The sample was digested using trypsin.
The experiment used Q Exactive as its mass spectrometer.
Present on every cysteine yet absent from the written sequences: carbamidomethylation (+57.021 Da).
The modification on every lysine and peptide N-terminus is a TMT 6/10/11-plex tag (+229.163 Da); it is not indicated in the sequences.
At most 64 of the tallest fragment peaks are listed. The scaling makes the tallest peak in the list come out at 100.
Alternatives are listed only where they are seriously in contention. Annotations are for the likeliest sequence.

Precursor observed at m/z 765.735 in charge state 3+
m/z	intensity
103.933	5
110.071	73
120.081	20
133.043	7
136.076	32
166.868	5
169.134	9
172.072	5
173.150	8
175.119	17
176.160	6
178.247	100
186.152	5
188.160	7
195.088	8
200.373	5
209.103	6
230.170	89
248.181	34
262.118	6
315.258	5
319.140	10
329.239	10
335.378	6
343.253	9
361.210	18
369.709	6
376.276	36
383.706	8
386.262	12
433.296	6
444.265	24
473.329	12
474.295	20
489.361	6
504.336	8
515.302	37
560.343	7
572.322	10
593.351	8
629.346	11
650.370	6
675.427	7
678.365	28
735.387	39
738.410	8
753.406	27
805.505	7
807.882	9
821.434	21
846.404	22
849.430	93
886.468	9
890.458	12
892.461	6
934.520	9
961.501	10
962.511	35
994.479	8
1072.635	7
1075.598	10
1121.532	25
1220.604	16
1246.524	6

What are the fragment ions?
175.119 → y1+
753.406 → y6+
890.458 → y7+
961.501 → y8+
1121.532 → y9+
1220.604 → y10+
329.239 → b1+
444.265 → b2+
515.302 → b3+
678.365 → b4+
735.387 → b5+
849.430 → b6+
962.511 → b7+
1075.598 → b8+
650.370 → a4+
821.434 → a6+
934.520 → a7+
172.072 → GN internal
195.088 → HG internal
209.103 → AH internal
262.118 → FN internal
319.140 → GFN internal
110.071 → imm. H
120.081 → imm. F
133.043 → imm. C(cam)
136.076 → imm. Y
230.170 → whole tag

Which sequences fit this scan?
* VDAYGNLLVCAHGFNFIR (99%)

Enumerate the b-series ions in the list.
b1, b2, b3, b4, b5, b6, b7 and b8.

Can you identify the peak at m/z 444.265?
You are looking at b2+ at m/z 444.265, which corresponds to the first 2 residues (VD), charge 1+.